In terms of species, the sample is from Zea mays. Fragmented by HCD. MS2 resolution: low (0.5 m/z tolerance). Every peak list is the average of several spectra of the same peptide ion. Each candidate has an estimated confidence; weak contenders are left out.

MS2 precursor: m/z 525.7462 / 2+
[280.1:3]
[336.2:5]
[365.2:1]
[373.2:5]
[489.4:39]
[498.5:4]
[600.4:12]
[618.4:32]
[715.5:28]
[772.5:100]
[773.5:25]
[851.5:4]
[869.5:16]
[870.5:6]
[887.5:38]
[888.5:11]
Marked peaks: y_4+ (489.4), y_5+ +E (618.4), y_6+ +P (715.5), y_7+ +G (772.5), y_8+ +D (887.5), b_3+ +YDG (336.2), y_3-NH3+ (373.2), y_5-H2O+ (600.4), y_8-H2O+ (869.5), y_7+ isotope (773.5), y_8+ isotope (888.5)
Candidate peptides: {"YDGPEVNTR": "near certain"}
Modifications: none; Molecular formula: C44H67N13O17; Share of listed intensity explained: 95%; Backbone bonds with an ion: 5 of 8; Residues the ladder does not order: V6-R9